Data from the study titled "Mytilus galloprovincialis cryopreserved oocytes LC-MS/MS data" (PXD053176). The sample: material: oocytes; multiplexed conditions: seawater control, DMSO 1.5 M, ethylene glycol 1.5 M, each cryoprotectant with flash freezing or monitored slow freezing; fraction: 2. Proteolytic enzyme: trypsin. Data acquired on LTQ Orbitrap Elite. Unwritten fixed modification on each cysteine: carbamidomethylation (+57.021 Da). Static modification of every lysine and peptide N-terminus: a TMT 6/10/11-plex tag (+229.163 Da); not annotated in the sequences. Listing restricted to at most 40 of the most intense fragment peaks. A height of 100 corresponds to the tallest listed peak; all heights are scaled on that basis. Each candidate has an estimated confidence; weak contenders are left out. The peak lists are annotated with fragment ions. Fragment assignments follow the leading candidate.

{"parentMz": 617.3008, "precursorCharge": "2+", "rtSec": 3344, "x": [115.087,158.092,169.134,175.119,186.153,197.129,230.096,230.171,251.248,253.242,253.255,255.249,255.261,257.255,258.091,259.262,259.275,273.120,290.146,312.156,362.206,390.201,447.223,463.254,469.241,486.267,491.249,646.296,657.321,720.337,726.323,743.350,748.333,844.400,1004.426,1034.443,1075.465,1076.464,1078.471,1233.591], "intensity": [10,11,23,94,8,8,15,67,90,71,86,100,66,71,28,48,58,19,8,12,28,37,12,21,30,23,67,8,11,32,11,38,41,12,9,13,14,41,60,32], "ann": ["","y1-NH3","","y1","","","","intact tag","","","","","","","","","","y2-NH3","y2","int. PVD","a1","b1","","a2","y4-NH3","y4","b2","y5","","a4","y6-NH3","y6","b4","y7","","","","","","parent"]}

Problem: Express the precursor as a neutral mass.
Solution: 1232.587 Da [(m/z − 1.00728) × 2].

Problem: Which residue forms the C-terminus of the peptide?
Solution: R (arginine).

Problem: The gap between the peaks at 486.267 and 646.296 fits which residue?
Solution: The observed gap, 160.029, agrees with the residue mass of cysteine (C) with carbamidomethylation, 160.031.

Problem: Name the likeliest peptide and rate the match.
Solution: CTPCPVDR, probability 0.99

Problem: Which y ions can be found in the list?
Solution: y1, y2, y4, y5, y6 and y7.